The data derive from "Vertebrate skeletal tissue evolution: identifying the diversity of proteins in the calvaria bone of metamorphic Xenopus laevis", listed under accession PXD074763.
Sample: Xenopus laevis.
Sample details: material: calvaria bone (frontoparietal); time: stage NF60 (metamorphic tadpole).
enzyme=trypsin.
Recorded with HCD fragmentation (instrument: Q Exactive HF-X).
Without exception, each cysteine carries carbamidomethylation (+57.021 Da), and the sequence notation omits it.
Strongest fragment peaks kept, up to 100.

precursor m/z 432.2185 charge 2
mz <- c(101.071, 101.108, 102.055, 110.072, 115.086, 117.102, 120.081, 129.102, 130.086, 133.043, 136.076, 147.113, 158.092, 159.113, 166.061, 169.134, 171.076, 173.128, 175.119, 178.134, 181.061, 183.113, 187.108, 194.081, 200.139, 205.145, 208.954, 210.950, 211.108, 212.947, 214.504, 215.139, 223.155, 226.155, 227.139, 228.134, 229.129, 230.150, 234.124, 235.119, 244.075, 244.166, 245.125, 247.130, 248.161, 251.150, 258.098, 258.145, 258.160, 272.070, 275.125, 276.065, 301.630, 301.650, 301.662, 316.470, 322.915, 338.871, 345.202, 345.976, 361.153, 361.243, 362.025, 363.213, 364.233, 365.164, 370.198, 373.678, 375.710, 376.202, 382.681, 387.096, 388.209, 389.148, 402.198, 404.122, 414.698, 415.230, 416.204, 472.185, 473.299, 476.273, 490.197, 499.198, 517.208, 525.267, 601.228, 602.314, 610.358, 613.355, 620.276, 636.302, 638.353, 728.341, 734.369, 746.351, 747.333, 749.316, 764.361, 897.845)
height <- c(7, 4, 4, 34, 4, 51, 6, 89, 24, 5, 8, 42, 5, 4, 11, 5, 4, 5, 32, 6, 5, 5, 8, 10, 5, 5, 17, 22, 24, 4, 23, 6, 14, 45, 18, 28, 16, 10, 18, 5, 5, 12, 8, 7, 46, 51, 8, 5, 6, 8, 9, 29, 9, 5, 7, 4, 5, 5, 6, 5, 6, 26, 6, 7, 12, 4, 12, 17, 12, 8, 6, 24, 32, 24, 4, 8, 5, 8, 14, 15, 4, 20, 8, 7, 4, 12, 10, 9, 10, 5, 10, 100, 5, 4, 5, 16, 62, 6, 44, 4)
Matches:
#1 VQCDLTK (confidence 99%)
Theoretical neutral mass: 862.4219 Da | Share of listed intensity explained: 42% | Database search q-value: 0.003 | Neutral mass: 862.422 Da
Matched peaks: y5 636.302 | y1-H2O 129.102 | y6-NH3 747.333 | y2 248.161 | y6 764.361 | y1 147.113 | b2 228.134 | y3 361.243 | int. CDL 389.148 | b2-NH3 211.108 | y1-NH3 130.086 | y4 476.273 | y6-H2O++ 373.678 | y6-H2O 746.351 | y2-H2O 230.150 | int. QCD 404.122 | int. CDLT 490.197 | Q immonium 101.071 | y6++ 382.681 | a2 200.139 | C(cam) immonium 133.043 | K immonium 101.108 | int. QCDL 517.208